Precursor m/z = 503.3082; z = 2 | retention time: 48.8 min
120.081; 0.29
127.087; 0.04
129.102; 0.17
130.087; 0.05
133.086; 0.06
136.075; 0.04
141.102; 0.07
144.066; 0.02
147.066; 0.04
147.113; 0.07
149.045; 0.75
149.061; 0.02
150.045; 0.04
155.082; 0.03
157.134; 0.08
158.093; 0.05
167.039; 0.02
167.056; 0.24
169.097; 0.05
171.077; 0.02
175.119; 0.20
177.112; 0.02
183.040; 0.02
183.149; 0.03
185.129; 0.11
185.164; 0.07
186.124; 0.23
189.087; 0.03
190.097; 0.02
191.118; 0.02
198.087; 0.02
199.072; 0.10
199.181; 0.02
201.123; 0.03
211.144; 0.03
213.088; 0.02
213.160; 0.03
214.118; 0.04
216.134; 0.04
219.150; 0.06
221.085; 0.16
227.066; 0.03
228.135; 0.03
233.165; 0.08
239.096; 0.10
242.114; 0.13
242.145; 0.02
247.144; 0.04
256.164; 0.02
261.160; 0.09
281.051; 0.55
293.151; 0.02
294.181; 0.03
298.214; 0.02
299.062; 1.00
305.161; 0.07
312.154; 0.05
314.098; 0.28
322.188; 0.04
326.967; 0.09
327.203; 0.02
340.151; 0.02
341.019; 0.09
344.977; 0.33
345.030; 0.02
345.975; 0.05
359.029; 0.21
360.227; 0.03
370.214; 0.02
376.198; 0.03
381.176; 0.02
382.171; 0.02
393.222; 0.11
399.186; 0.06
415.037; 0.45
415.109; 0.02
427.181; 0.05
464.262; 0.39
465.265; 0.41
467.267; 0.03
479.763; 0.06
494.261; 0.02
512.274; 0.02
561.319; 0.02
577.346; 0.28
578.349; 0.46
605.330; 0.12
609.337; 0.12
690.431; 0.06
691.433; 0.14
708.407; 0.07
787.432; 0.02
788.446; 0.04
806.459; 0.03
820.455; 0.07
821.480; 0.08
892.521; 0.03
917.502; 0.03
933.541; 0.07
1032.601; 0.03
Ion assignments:
175.119 → y(1)
609.337 → y(5)
708.407 → y(6)
821.480 → y(7)
892.521 → y(8)
185.129 → b(2)
298.214 → b(3)
158.093 → y(1)-NH3
157.134 → a(2)
120.081 → immonium F
Best hit: LALVSVFTR - likely; KLWIAAFR isolated at M+1 - unlikely; LALVSVTFR - unlikely
Measured neutral mass: 1004.602 Da

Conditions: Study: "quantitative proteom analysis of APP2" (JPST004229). The sample was obtained from Arabidopsis thaliana. The proteins underwent trypsin digestion. Which instrument and fragmentation? Orbitrap Exploris 480 and HCD.